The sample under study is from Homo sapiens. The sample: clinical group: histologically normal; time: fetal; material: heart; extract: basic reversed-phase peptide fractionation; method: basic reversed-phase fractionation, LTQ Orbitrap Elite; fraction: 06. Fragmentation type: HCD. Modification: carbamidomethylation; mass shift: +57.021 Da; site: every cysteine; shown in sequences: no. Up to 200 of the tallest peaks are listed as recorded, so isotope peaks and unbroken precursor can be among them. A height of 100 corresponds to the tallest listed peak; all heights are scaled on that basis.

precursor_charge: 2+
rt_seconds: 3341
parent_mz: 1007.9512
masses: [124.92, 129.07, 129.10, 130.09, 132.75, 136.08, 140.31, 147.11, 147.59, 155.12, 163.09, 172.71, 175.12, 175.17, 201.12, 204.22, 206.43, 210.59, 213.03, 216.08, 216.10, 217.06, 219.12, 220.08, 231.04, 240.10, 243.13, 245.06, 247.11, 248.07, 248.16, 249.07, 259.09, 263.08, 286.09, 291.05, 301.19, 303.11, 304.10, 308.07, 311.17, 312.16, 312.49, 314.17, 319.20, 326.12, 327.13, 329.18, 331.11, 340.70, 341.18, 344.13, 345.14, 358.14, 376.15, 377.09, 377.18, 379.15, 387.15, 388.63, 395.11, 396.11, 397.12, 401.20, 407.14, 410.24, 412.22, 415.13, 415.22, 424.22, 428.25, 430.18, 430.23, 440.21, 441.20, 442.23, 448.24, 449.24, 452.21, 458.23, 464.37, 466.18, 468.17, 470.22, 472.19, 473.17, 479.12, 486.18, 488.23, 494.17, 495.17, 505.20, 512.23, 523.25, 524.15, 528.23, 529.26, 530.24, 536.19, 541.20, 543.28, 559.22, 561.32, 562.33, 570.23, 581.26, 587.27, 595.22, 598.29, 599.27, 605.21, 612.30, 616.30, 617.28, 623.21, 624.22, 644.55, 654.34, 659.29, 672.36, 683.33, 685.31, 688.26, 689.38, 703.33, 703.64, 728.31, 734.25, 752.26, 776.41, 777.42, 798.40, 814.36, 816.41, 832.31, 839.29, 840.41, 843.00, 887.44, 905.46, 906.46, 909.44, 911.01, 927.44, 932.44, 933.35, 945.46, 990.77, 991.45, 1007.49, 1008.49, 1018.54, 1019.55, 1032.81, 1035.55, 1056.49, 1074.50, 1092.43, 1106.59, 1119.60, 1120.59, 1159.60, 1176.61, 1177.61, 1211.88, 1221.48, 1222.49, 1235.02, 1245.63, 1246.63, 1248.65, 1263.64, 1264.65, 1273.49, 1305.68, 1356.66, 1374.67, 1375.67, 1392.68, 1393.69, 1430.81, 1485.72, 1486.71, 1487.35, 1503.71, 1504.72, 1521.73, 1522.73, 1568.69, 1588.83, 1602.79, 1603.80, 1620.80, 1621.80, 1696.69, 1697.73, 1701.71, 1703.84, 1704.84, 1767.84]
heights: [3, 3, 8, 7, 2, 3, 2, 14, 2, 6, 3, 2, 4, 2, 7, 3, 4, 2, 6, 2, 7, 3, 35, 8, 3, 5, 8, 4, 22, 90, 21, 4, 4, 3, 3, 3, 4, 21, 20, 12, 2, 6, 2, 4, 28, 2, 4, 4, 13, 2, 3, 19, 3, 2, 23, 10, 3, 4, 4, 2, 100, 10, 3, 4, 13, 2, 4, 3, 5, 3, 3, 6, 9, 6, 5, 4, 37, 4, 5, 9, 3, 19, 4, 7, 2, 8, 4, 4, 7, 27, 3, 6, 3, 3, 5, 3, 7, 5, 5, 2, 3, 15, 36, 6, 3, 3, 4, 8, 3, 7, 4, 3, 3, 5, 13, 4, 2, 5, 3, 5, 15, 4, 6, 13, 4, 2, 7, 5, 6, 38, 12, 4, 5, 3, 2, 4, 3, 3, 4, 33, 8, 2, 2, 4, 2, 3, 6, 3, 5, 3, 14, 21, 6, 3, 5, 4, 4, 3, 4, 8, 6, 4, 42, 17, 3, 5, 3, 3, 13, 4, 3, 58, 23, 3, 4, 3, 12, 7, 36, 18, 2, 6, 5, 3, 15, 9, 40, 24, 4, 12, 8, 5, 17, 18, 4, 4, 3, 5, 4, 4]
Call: SCM(ox)VEESGTLESQLEATK 99%
Mass error: +0.4 ppm
Source protein: Spectrin alpha chain, non-erythrocytic 1 (SPTAN1, Q13813)
Residues: 2232-2249
Species: Homo sapiens
Observed mass: 2013.888 Da
Residues the ladder does not order: S1-C2
Explained peaks: 129.10: y1-H2O; 130.09: y1-NH3; 147.11: y1; 216.10: int(SQ); 219.12: int(M(ox)V-CO); 220.08: a2; 243.13: int(LE); 247.11: int(M(ox)V); 248.07: b2; 248.16: y2; 249.07: b2+i; 259.09: int(EE); 301.19: y3-H2O; 308.07: int(CM(ox)); 311.17: int(SQL-H2O); 314.17: int(LEA); 319.20: y3; 327.13: int(ESQ-H2O); 329.18: int(SQL); 331.11: b3-CH4SO; 345.14: int(ESQ); 358.14: int(M(ox)VE-H2O); 376.15: int(M(ox)VE); 377.09: b3-H2O; 395.11: b3; 396.11: b3+i; 401.20: int(GTLE); 407.14: int(CM(ox)V); 415.22: int(LEAT); 430.18: b4-CH4SO; 430.23: y4-H2O; 442.23: int(QLEA); 448.24: y4; 449.24: y4+i; 458.23: int(LESQ); 466.18: a4; 494.17: b4; 495.17: b4+i; 505.20: int(M(ox)VEE); 536.19: int(CM(ox)VE); 559.22: b5-CH4SO; 561.32: y5; 562.33: y5+i; 595.22: a5; 605.21: b5-H2O; 623.21: b5; 624.22: b5+i; 672.36: y6-NH3; 688.26: b6-CH4SO; 689.38: y6; 734.25: b6-H2O; 752.26: b6; 776.41: y7; 777.42: y7+i; 839.29: b7; 887.44: y8-H2O; 905.46: y8; 906.46: y8+i; 1018.54: y9; 1019.55: y9+i; 1092.43: b10-H2O; 1119.60: y10; 1176.61: y11; 1177.61: y11+i; 1221.48: b11-H2O; 1222.49: b11-H2O+i; 1245.63: y12-H2O; 1246.63: y12-H2O+i; 1263.64: y12; 1264.65: y12+i; 1374.67: y13-H2O; 1375.67: y13-H2O+i; 1392.68: y13; 1393.69: y13+i; 1503.71: y14-H2O; 1504.72: y14-H2O+i; 1521.73: y14; 1522.73: y14+i; 1602.79: y15-H2O; 1603.80: y15-H2O+i; 1620.80: y15; 1621.80: y15+i; 1696.69: b15; 1703.84: y16-CH4SO; 1704.84: y16-CH4SO+i; 1767.84: y16